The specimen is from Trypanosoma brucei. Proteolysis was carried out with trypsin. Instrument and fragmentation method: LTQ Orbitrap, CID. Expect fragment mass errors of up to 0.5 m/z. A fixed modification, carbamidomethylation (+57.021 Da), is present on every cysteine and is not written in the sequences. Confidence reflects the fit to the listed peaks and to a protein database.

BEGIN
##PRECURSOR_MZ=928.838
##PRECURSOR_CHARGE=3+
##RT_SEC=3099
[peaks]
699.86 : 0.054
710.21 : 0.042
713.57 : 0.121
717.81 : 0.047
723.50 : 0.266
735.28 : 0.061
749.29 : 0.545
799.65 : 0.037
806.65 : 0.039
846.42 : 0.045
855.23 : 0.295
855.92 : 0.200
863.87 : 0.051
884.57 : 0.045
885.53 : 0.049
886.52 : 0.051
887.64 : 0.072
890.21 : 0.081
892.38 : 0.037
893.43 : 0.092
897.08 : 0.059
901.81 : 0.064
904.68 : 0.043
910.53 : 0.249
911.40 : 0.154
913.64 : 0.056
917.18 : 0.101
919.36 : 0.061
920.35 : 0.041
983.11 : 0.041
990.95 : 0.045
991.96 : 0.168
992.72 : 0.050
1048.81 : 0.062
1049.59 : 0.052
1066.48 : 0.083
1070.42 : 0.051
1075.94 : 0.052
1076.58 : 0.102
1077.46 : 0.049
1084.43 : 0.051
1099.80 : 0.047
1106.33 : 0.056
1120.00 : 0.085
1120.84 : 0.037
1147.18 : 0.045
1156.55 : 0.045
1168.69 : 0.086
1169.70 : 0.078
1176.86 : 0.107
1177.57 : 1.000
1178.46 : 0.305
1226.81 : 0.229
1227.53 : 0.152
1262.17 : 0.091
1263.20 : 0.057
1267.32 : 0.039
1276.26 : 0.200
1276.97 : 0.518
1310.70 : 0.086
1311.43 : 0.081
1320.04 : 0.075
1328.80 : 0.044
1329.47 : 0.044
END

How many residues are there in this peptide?
Its length is 25 residues.

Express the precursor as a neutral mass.
In daltons, 2783.492, from (m/z − 1.00728) × 3.

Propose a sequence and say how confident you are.
RLSELLLRPVTFAPDCLNAADVVSK
Posterior probability: 0.99

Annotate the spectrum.
1177.57: b21++ or b10 | 749.29: b13++ | 855.23: b15++ | 1226.81: b22++ | 1276.26: b23++ | 991.96: b17++ | 713.57: b12++ | 1076.58: y10 | 893.43: y17-H2O++ | 1310.70: b24-H2O++ | 1120.00: b20++ | 1077.46: y10 isotope

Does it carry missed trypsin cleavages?
Missed sites: 1, after R1.

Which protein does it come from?
Phosphoglycerate kinase (PGKC, Q4GZG4), residues 98 to 122.

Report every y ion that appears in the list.
y10.